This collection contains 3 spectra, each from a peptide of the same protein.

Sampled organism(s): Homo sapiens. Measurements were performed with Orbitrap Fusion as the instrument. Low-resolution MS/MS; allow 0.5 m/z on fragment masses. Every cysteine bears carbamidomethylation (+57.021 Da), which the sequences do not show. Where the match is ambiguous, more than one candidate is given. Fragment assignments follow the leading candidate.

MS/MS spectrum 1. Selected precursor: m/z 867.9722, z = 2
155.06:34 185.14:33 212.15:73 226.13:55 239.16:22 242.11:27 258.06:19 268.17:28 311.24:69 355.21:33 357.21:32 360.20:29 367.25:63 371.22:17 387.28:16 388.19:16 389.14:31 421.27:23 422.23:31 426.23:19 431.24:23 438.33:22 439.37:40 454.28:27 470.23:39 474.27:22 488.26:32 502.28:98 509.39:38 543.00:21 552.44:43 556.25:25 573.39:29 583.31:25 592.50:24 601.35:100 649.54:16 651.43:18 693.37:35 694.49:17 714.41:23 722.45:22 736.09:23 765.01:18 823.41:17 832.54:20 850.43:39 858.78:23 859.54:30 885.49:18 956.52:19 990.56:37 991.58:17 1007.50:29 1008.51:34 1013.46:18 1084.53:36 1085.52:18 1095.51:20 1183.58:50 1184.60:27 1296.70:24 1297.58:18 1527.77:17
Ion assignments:
* 155.06 = y1 +K(+8)
* 212.15 = y2 +G
* 311.24 = y3 +V
* 439.37 = y4 +Q
* 552.44 = y5 +I
* 651.43 = y6 +V
* 722.45 = y7 +A
* 885.49 = y8 +Y
* 956.52 = y9 +A
* 736.09 = y15^2
* 1527.77 = y16 +G
* 850.43 = b10
* 1013.46 = b11 +Y
* 1084.53 = b12 +A
* 543.00 = b12^2
* 1183.58 = b13 +V
* 592.50 = b13^2
* 1296.70 = b14 +I
* 421.27 = y4-18
* 422.23 = y4-17
* 832.54 = y17^2 or b10-18
* 1085.52 = b12+i
* 1184.60 = b13+i
* 1297.58 = b14+i
First choice: AK(+8)GPGGTSDAYAVIQVGK(+8) (confidence 99%)

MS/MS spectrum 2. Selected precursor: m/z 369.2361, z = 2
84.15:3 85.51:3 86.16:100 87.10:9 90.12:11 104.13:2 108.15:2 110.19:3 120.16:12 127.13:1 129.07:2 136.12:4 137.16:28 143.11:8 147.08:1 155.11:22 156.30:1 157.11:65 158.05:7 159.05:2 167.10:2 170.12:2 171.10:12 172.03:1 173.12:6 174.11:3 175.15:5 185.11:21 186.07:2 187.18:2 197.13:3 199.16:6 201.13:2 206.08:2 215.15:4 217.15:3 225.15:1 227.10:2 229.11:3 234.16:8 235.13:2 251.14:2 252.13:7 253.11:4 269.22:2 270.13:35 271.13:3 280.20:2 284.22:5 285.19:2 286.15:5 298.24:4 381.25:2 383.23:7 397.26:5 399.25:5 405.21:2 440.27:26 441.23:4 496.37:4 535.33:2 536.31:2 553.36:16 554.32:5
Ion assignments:
* 155.11 = y1 +K(+8)
* 270.13 = y2 +D
* 383.23 = y3 +L
* 440.27 = y4 +G
* 553.36 = y5 +L
* 185.11 = b2 +AL
* 298.24 = b3 +L
* 137.16 = y1-18
* 252.13 = y2-18
* 535.33 = y5-18
* 536.31 = y5-17
* 167.10 = b2-18
* 157.11 = a2
* 86.16 = imm. L/I
* 441.23 = y4+i
* 554.32 = y5+i
First choice: ALLGLDK(+8) (confidence 99%)

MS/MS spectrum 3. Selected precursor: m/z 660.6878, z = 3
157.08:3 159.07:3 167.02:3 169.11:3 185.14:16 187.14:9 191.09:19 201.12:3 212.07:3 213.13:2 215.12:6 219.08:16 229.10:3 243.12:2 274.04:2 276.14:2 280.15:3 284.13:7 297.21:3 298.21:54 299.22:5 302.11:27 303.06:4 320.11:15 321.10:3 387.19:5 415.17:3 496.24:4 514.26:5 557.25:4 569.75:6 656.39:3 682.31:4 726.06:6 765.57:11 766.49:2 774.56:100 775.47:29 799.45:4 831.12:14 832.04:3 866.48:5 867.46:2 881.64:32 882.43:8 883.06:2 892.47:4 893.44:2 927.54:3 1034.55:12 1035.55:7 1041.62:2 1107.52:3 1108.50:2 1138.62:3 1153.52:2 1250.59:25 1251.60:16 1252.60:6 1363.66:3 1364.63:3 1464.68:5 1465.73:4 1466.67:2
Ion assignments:
* 185.14 = y1 +R(+10)
* 298.21 = y2 +L
* 557.25 = y5 +SGD
* 656.39 = y6 +V
* 866.48 = y8 +PL
* 1034.55 = y10 +PA
* 1363.66 = y12 +YR(+10)
* 682.31 = y12^2
* 726.06 = y13^2 +S
* 774.56 = y14^2 +P
* 831.12 = y15^2 +L
* 881.64 = y16^2 +T
* 219.08 = b2 +SM
* 320.11 = b3 +T
* 765.57 = y14-18^2
* 201.12 = b2-18
* 302.11 = b3-18
* 415.17 = b4-18
* 191.09 = a2
* 867.46 = y8+i
* 1035.55 = y10+i
* 1364.63 = y12+i
First choice: SMTLPSYR(+10)PAPLVSGDLR(+10) (confidence 99%)

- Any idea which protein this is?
  Rab11 family-interacting protein 1 (RAB11FIP1, Q6WKZ4).

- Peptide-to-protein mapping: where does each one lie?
  AKGPGGTSDAYAVIQVGK (32-49), ALLGLDK (96-102), SMTLPSYRPAPLVSGDLR (392-409).

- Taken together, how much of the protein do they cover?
  43 of the 1283 residues, or 3%.